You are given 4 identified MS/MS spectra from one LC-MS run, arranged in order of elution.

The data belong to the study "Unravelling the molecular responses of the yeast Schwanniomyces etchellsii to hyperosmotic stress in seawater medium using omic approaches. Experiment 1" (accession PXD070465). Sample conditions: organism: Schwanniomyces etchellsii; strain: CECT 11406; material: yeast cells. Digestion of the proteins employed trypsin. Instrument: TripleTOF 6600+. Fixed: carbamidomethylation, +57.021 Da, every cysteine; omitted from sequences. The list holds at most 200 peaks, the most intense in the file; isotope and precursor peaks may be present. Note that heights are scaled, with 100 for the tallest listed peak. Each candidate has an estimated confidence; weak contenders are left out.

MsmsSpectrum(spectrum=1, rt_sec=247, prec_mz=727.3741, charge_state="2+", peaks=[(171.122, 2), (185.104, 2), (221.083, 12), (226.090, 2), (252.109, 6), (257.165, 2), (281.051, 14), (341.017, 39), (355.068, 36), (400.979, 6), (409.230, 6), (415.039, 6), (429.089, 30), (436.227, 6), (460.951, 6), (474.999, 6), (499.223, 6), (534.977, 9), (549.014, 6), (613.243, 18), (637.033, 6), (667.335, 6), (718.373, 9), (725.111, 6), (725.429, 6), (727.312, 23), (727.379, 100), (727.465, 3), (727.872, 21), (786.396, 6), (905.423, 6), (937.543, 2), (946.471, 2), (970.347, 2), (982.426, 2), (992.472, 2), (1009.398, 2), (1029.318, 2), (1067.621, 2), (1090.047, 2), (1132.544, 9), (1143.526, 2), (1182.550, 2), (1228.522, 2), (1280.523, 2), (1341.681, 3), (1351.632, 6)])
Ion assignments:
  409.230 y3 +HPR
  905.423 y8
  1132.544 y10 +NL
  436.227 b4
  718.373 prec-H2O^2
  727.379 prec^2
Possible sequences:
#1 LAHNLGNTSHHPR (confidence 90%)

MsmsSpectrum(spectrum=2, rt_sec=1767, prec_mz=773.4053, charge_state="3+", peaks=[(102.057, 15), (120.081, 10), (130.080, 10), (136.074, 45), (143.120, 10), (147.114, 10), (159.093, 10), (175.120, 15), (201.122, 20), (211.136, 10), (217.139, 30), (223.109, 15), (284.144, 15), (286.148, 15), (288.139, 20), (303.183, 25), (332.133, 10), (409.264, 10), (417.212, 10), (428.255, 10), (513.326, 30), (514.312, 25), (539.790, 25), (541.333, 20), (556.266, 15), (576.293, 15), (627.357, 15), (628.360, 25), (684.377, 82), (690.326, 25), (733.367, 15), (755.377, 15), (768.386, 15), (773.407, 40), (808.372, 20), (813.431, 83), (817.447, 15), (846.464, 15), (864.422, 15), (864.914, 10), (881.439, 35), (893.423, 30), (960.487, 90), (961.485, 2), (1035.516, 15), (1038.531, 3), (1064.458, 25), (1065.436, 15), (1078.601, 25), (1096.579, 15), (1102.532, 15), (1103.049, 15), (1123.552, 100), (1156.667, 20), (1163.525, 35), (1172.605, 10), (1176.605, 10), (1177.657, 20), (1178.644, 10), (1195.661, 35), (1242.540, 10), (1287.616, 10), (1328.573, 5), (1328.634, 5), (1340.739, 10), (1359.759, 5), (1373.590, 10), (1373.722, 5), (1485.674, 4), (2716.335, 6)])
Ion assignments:
  175.120 y1 +R
  303.183 y2 +Q
  627.357 y5 +NPI
  684.377 y6 +G
  813.431 y7 +E
  960.487 y8 +F
  1123.552 y9 +Y
  1038.531 y18^2
  428.255 b4
  541.333 b5 +L
  1096.579 b10
  1195.661 b11 +V
  286.148 y2-NH3
  539.790 b10-H2O^2
  1177.657 b11-H2O
  1178.644 b11-NH3
  102.057 a1
  773.407 prec^3
  201.122 internal TV
  120.081 F immonium
  136.074 Y immonium
  961.485 y8 isotope
Possible sequences:
#1 ELGKLPELDTVYFEGNPIQR (confidence 99%)

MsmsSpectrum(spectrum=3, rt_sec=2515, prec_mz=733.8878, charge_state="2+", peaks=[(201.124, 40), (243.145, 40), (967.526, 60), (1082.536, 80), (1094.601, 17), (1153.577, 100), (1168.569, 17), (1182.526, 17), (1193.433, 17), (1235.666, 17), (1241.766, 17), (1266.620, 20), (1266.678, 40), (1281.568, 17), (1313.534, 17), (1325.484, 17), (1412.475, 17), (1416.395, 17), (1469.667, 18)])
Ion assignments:
  967.526 y7
  1082.536 y8 +D
  1153.577 y9 +A
  1266.678 y10 +L
  201.124 b2 +SL
Possible sequences:
#1 SLLADWYNLMLK (confidence 90%)

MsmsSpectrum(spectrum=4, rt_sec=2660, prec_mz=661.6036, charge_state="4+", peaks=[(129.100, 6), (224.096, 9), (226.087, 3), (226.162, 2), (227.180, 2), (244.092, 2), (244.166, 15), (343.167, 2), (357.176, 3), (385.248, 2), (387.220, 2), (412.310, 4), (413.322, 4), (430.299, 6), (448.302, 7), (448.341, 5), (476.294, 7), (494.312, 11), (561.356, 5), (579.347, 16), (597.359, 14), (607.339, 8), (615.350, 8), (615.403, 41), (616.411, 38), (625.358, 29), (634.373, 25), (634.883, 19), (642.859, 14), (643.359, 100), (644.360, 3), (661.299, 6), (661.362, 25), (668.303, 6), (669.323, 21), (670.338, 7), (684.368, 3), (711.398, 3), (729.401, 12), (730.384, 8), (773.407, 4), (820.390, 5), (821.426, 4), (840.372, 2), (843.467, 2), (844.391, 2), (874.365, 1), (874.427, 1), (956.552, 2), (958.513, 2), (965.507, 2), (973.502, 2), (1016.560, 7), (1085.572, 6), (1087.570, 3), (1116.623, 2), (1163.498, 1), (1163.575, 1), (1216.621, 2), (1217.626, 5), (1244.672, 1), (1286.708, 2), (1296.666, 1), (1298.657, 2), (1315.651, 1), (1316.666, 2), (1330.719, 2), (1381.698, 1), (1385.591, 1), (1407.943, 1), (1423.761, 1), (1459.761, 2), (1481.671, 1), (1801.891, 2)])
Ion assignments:
  244.166 y2 +PK
  1016.560 y9
  1330.719 y12 +NTV
  1459.761 y13 +E
  730.384 y13^2
  1801.891 y16 +NEV
  729.401 b6
  1085.572 b9 +INE
  711.398 b6-H2O
  1296.666 b11-NH3
Possible sequences:
#1 MKIQDIINEVENTVSETIKVDPK (confidence 90%)